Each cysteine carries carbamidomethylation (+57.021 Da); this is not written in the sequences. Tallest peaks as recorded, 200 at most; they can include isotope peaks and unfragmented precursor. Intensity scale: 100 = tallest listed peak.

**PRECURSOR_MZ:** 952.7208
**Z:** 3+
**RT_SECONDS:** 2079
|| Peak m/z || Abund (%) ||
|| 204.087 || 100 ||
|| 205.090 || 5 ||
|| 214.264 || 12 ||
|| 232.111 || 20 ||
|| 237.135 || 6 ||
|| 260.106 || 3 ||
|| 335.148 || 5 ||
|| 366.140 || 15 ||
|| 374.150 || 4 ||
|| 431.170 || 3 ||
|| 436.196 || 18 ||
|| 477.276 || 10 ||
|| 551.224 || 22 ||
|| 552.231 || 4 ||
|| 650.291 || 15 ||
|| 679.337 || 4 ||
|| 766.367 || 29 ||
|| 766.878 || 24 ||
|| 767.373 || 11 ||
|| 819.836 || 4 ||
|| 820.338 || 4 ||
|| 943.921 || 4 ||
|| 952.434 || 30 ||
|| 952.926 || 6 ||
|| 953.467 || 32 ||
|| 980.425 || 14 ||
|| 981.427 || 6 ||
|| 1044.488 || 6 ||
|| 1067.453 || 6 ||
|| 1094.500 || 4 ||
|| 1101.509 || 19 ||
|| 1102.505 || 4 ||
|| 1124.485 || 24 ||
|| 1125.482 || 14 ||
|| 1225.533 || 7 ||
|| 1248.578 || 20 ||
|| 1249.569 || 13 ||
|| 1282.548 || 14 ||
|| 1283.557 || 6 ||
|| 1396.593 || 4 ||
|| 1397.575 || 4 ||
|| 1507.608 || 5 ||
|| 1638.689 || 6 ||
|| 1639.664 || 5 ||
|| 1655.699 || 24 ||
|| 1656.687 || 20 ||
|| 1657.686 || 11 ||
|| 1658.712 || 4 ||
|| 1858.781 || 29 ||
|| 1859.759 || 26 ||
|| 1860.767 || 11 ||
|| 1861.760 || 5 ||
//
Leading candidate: CVNGTGSGCLVDTCR with an N-glycan of about 1200 Da, composition not settled 0.90
Peak assignments:
ion	m/z
HexNAc oxonium	204.087
HexNAc oxonium M+1	205.090
a2	232.111
b2	260.106
y2	335.148
HexHexNAc oxonium	366.140
b3	374.150
b4	431.170
y3	436.196
y4	551.224
y4 M+1	552.231
y5	650.291
y8	980.425
y8 M+1	981.427
y9	1067.453
y10	1124.485
y10 M+1	1125.482
y11	1225.533
y12	1282.548
y12 M+1	1283.557
y13	1396.593
Y0	1655.699
Y1	1858.781

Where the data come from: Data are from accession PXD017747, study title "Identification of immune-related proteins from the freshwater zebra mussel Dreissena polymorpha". The origin of the sample is Dreissena polymorpha. Protease used: trypsin. Instrument used: Q Exactive HF.